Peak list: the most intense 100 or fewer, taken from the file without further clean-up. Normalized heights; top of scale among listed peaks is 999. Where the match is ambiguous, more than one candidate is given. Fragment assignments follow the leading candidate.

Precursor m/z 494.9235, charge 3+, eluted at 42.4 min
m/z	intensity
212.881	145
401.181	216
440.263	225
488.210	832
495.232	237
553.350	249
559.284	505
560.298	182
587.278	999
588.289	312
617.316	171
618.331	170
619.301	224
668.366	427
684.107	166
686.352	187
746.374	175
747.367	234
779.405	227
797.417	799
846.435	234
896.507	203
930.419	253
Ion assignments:
m/z 440.263: y4
m/z 553.350: y5 +L
m/z 668.366: y6 +D
m/z 797.417: y7 +E
m/z 401.181: b3 +RDE
m/z 488.210: b4 +S
m/z 587.278: b5 +V
m/z 686.352: b6 +V
m/z 930.419: b8 +ED
m/z 619.301: b11 2+ +LHG
m/z 779.405: y7-H2O
m/z 559.284: a5
Sequences that fit:
* RDESVVEDLHGVK, 99%
Backbone bonds with an ion: 8 of 12 | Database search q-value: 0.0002 | Protein: Prolyl endopeptidase (RvY_13822-1, A0A1D1VT69) | Residues: 92-104 | Measured neutral mass: 1481.749 Da | Order taken from the database: R1-E3, H10-G11, V12-K13

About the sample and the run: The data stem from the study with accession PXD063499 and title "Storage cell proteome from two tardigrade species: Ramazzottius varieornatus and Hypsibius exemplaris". Organisms in this study: Ramazzottius varieornatus and Hypsibius exemplaris. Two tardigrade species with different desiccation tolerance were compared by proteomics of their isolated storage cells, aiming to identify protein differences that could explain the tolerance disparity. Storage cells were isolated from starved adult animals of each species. Sample details: material: storage cells; treatment: starved 48 h. Peptides were generated by digestion with trypsin. Acquisition details: instrument Orbitrap Exploris 480, fragmentation HCD.